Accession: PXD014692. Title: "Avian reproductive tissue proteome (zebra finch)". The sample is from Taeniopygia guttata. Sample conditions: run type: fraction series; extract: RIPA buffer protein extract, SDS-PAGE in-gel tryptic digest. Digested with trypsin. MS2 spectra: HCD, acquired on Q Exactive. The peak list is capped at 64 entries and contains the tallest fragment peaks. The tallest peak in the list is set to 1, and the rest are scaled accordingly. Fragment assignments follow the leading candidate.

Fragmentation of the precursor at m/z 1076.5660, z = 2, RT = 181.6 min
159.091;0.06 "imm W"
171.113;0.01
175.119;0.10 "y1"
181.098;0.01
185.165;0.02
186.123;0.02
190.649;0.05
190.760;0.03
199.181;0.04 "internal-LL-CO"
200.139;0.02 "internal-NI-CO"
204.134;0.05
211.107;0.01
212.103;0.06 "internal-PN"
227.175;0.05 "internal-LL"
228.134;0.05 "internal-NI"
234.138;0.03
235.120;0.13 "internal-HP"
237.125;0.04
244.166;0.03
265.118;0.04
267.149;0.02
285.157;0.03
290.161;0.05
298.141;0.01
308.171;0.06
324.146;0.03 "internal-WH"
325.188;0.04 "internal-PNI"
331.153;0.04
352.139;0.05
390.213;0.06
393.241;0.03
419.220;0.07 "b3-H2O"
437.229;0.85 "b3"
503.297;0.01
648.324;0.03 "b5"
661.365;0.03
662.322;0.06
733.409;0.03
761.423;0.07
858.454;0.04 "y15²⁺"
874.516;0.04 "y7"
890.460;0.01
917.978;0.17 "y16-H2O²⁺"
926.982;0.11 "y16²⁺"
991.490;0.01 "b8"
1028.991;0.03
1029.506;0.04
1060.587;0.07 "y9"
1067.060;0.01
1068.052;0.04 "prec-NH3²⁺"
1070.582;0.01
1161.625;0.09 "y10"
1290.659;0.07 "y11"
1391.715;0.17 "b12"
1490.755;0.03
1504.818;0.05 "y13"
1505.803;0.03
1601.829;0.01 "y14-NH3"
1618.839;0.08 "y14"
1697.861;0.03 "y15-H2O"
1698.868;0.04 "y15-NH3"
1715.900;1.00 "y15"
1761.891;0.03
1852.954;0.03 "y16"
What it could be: {"IWHPNITETGEIC[Carbamidomethyl]LSLLR": "99%"}
Mods: carbamidomethylation on C13 | Theoretical neutral mass: 2151.1147 Da | Precursor error: +1.3 ppm | Intensity explained: 77% | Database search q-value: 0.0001 | Protein match: E2 NEDD8-conjugating enzyme (UBE2F, A0A674GVY0) | Protein positions: 104-121 | Organism: Taeniopygia guttata | Measured neutral mass: 2151.117 Da